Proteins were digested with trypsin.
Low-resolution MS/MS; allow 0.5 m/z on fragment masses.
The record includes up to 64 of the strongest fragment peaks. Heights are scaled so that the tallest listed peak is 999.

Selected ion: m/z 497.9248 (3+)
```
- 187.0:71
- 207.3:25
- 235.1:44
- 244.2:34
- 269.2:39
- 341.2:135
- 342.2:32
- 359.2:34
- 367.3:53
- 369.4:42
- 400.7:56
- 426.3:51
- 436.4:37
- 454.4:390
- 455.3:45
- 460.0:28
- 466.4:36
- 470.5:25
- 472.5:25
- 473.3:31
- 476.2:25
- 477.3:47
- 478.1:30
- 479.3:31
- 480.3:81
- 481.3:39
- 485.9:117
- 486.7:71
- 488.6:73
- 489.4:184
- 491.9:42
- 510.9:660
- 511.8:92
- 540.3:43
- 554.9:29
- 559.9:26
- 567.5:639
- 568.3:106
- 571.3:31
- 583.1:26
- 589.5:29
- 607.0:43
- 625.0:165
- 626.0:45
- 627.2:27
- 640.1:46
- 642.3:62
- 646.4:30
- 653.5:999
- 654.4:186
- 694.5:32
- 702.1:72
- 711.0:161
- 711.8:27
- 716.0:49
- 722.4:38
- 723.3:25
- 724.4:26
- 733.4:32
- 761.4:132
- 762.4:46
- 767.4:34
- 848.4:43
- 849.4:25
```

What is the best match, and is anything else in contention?
ADGDILPGIC(cam)VHPK
Confidence: 99%

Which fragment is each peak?
480.3  y4
454.4  y8^2+
510.9  y9^2+
567.5  y10^2+
653.5  y12^2+
711.0  y13^2+
187.0  b2
359.2  b4
341.2  b4-H2O or y9^3+
625.0  y11^2+ or b12^2+